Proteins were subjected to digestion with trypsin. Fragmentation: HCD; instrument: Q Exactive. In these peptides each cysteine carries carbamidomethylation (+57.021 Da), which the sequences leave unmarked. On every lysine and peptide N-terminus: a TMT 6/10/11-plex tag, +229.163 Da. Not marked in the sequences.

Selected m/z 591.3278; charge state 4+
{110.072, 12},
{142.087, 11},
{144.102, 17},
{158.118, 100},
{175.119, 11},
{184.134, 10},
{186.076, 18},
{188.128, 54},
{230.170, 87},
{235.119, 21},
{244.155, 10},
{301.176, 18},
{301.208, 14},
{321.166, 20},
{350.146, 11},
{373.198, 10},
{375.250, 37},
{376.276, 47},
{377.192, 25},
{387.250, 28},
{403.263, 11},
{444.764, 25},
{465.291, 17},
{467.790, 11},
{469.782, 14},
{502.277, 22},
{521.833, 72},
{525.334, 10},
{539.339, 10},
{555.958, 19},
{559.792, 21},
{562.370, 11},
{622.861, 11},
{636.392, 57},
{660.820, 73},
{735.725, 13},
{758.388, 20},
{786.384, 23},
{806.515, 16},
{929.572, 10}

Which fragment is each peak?
376.276 [y1 +K] | 929.572 [y6] | 465.291 [y6(2+)] | 521.833 [y7(2+) +I] | 622.861 [y9(2+) +SD] | 301.208 [b1 +A] | 387.250 [b3(2+) +KD] | 444.764 [b4(2+) +D] | 502.277 [b5(2+) +D] | 559.792 [b6(2+) +D] | 660.820 [b8(2+) +SD] | 230.170 [tag ion]

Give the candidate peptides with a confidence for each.
AKDDDDSDIPTAQRK [0.99]

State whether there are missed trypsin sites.
The count is 2, after K2 and R14.

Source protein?
C-Jun-amino-terminal kinase-interacting protein 4 (Spag9, Q58A65), residues 487 to 501.

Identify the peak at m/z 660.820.
At m/z 660.820 the ion is b8(2+), which denotes the first 8 residues (AKDDDDSD), charge 2+.